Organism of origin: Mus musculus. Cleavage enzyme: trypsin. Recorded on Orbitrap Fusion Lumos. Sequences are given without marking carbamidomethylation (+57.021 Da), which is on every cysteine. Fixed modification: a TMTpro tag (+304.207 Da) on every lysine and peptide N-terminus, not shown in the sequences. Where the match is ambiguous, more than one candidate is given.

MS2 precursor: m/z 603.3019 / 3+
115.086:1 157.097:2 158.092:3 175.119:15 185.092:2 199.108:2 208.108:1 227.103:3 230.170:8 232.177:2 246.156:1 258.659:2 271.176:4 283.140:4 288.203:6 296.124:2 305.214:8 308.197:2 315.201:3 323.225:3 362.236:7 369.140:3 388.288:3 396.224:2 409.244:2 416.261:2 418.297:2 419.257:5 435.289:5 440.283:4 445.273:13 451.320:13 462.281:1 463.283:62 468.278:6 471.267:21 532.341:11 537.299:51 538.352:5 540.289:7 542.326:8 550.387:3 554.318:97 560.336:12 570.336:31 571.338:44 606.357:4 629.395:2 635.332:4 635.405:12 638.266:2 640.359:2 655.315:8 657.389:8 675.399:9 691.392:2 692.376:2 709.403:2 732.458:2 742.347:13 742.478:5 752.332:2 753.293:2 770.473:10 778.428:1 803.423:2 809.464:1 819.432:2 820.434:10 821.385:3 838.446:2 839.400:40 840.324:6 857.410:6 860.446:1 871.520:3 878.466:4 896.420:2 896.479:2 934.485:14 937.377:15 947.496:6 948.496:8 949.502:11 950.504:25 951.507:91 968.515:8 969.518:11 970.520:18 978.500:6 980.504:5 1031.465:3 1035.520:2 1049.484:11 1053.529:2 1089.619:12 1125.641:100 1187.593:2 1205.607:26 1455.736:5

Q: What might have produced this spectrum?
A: GTPPLTPSDS(ph)PQAR 0.99

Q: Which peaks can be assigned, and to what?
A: 158.092 = y1-NH3; 175.119 = y1; 246.156 = y2; 305.214 = whole tag; 308.197 = PPL internal; 362.236 = b1; 409.244 = TPPL internal; 435.289 = a2; 445.273 = b2-H2O; 463.283 = b2; 471.267 = y4; 532.341 = a3; 540.289 = y5-H3PO4; 542.326 = b3-H2O; 560.336 = b3; 629.395 = a4; 638.266 = y5; 655.315 = y6-H3PO4; 657.389 = b4; 742.347 = y7-H3PO4; 742.478 = a5; 753.293 = y6; 770.473 = b5; 839.400 = y8-H3PO4; 840.324 = y7; 871.520 = b6; 937.377 = y8; 1053.529 = y10-H3PO4

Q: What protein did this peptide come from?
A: Zinc finger CCHC domain-containing protein 8 (Zcchc8, Q9CYA6), residues 494 to 507.

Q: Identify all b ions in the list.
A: b1, b2, b3, b4, b5 and b6.

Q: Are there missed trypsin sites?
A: No site was missed.

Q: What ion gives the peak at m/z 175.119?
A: The ion y1 accounts for m/z 175.119: the last residue (R), charge 1+.